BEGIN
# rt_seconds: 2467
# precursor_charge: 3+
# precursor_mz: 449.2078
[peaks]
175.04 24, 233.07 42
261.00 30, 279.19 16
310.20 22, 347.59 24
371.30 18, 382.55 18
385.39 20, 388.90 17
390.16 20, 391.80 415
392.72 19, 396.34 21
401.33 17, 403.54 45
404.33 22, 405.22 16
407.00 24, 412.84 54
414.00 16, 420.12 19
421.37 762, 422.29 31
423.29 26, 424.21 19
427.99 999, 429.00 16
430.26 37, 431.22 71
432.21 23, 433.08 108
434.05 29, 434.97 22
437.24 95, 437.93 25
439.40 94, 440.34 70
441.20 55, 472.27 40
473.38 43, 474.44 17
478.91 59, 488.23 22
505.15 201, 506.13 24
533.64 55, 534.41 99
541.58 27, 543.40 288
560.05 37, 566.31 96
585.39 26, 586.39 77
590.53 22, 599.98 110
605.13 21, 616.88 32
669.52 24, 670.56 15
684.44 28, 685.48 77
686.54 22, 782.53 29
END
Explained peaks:
mz,ion
421.37,y6 2+
543.40,y8 2+
505.15,b4
599.98,y9 2+
534.41,y8-H2O 2+
566.31,y4
437.24,y3
586.39,b9 2+
478.91,y7 2+
261.00,b2
175.04,y1
506.13,b4 isotope
390.16,b3
ID: M[Oxidation]LEDFKEFDR
Match probability: 0.99
Monoisotopic mass: 1344.6020 Da; Share of listed intensity explained: 39%; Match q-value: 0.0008; Measured neutral mass: 1344.602 Da

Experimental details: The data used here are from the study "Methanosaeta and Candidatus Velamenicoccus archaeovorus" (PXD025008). Sample conditions: run type: fraction series; organism: Methanosaeta and Candidatus Velamenicoccus archaeovorus (enrichment culture); material: cells; medium: methanogenic medium with limonene as carbon source; extract: 10 000 S pellet (10kS cells); fraction: gel slice 10. The proteins underwent trypsin digestion. Peptides were fragmented with CID and the spectra were recorded on LTQ Orbitrap Velos. Low-resolution MS/MS; allow 0.5 m/z on fragment masses.